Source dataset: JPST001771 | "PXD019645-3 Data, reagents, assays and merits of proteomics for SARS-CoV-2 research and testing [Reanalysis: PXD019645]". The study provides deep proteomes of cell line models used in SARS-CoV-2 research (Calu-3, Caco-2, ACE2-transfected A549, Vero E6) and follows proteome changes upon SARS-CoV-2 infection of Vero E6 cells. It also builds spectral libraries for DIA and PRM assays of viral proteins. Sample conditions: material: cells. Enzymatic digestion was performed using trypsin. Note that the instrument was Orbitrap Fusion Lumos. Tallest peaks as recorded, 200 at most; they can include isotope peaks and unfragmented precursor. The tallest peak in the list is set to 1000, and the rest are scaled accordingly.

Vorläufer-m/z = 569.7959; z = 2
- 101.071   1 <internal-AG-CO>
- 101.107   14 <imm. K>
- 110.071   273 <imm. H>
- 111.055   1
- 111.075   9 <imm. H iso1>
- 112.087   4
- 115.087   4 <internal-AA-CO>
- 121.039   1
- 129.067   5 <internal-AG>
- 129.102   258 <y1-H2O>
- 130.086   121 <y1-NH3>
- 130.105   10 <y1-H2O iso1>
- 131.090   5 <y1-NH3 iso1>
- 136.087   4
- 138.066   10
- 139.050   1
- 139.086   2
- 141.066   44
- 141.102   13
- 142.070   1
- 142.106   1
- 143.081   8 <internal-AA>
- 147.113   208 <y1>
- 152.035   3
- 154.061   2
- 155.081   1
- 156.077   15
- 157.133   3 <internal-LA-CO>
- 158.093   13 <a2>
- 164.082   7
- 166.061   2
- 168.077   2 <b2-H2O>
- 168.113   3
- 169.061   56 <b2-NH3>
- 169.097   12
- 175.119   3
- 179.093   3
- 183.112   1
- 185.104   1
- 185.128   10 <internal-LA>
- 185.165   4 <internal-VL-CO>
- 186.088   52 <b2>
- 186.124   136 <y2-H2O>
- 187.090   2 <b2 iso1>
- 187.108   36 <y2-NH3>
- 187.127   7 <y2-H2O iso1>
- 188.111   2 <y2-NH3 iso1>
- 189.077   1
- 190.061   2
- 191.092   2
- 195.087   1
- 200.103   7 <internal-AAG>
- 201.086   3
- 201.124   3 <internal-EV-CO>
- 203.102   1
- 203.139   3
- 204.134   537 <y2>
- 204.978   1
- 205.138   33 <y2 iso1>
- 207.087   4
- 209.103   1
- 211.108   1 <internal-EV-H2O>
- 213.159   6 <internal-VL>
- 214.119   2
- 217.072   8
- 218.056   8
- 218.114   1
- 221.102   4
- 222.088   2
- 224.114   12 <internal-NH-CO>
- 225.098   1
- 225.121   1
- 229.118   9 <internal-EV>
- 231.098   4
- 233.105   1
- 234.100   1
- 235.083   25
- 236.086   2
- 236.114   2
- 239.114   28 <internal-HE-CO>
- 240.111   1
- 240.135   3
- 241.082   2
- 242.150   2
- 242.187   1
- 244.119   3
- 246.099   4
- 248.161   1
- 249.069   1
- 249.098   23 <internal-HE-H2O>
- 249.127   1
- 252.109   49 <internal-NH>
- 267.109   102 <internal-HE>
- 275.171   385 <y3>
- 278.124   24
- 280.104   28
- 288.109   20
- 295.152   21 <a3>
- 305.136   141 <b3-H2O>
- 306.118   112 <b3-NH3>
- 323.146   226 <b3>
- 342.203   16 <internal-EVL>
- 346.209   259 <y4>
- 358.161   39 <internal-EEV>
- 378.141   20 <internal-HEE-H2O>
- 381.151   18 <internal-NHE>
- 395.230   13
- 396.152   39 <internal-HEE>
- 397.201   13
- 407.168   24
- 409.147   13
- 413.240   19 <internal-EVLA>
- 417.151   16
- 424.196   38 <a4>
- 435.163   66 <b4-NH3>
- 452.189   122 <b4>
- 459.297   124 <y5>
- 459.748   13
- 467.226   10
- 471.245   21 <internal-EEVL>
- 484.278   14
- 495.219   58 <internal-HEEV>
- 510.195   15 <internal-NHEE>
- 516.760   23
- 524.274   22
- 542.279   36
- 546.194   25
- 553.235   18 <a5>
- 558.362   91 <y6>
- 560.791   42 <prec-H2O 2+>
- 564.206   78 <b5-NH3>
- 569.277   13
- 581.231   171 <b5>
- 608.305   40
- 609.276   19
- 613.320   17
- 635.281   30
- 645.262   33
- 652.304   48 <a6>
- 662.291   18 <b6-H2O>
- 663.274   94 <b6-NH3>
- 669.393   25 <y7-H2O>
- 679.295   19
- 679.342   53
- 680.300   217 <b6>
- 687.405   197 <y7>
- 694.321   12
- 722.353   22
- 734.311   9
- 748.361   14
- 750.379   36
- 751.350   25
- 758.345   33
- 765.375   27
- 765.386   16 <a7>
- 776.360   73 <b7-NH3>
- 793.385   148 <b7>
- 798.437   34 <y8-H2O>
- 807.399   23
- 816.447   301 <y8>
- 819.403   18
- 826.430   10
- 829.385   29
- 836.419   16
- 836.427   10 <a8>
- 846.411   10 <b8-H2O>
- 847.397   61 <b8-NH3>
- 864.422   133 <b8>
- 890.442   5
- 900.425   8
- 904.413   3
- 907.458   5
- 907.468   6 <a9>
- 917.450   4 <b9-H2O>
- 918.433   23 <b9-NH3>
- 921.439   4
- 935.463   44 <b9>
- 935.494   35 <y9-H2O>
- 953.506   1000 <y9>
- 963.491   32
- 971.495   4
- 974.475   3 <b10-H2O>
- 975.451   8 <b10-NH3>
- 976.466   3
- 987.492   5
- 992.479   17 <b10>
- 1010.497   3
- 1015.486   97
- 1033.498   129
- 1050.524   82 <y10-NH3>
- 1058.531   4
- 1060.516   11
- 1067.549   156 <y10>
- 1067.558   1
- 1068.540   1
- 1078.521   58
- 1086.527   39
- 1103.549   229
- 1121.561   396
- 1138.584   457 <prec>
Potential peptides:
1. ANHEEVLAAGK | 0.99
Modifications: none; Calculated mass: 1137.5778 Da; Neutral mass: 1137.577 Da; Order not shown by the fragments: none